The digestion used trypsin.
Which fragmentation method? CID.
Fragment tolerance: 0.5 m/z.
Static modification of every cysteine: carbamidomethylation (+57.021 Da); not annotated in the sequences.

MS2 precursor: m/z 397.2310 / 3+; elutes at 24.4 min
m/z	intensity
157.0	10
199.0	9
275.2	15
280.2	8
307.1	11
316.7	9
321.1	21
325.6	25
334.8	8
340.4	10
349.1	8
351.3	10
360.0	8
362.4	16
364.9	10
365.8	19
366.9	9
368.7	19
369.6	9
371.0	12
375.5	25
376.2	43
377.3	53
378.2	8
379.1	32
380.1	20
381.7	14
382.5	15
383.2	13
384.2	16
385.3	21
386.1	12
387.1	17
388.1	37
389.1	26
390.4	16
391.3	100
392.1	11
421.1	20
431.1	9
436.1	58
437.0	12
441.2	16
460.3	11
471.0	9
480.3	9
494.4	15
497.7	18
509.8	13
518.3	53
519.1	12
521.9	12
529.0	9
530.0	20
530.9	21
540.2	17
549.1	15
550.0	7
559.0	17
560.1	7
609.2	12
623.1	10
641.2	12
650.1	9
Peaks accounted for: 349.1 [y3]; 436.1 [y4]; 275.2 [y5^2]; 375.5 [y7^2]; 441.2 [b4]; 391.3 [precursor-H2O^3]; 437.0 [y4 isotope]
Match: KNVVVTISSDK, very high, 98%
Theoretical neutral mass: 1188.6714 Da | Error: -0.2 ppm | Backbone bonds with an ion: 4 of 10 | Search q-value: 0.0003 | Precursor neutral mass: 1188.671 Da | Order not fixed by the main ion series: K1-V4, V5-T6, S9-K11